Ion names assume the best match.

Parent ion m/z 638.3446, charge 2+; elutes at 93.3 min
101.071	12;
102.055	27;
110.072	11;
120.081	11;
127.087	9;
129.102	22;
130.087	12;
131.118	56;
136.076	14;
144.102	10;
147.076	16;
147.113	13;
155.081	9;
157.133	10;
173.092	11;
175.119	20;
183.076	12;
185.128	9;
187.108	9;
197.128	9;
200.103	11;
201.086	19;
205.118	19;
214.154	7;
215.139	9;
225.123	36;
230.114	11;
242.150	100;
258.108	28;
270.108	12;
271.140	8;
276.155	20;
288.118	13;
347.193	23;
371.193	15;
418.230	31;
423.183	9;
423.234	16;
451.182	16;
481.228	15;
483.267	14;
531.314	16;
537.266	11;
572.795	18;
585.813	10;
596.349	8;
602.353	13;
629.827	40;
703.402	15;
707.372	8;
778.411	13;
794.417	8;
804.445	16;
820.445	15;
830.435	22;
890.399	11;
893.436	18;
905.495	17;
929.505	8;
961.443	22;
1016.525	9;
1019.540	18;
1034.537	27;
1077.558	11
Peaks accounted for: 147.113: y1 +K; 804.445: y7; 905.495: y8 +T; 1034.537: y9 +E; 185.128: b2 +AI; 242.150: b3 +G; 371.193: b4 +E; 129.102: y1-18; 130.087: y1-17; 1016.525: y9-18; 157.133: a2; 214.154: a3; 629.827: precursor-17^2+; 270.108: internal GET-18; 288.118: internal GET; 101.071: immonium Q; 102.055: immonium E
Suggested sequence: AIGETLSSELQK
Probability: 85%
Not ruled out: none close
Modifications: none; Molecular formula: C54H94N14O21; Theoretical neutral mass: 1274.6718 Da; Error: +2.2 ppm; Backbone bonds with an ion: 5 of 11; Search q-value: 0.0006; Observed mass: 1274.675 Da; Cleavage: one end was not made by the enzyme; Stretches of unproven order: A1-I2, L6-Q11

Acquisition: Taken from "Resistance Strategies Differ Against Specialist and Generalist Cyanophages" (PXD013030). Sample conditions: organism: Synechococcus; treatment: cyanophage infection. Enzyme used for proteolysis: trypsin. The instrument was Q Exactive, and the fragmentation method was HCD.